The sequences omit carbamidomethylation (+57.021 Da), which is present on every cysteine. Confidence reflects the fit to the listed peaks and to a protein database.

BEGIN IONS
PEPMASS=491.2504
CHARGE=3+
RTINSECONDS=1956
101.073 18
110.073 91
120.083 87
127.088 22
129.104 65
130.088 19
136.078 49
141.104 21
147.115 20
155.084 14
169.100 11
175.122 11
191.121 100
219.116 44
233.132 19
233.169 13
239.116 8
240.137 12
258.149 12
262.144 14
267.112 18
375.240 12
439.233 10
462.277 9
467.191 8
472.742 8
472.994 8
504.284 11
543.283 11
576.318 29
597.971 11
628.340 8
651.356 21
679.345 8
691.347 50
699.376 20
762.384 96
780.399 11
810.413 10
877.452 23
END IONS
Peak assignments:
  175.122 y1
  375.240 y3
  504.284 y4
  651.356 y5
  780.399 y6
  877.452 y7
  439.233 y7++
  267.112 b2
  467.191 b4
  762.384 y6-H2O
  239.116 a2
  110.073 Imm-H
  120.083 Imm-F
Candidate: HEAEKPEFEISR, 99%
Modifications: none
Share of listed intensity explained: 39%
Bonds covered: 8 of 11
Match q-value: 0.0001
Measured neutral mass: 1470.729 Da
Stretches of unproven order: H1-E2, A3-E4, I10-S11

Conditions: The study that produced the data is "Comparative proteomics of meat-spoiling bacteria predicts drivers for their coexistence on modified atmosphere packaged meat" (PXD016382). Sample details: material: bacterial cells; medium: meat simulation medium; time: exponential growth phase. The proteins underwent trypsin digestion. MS2 spectra: HCD, acquired on Q Exactive HF-X.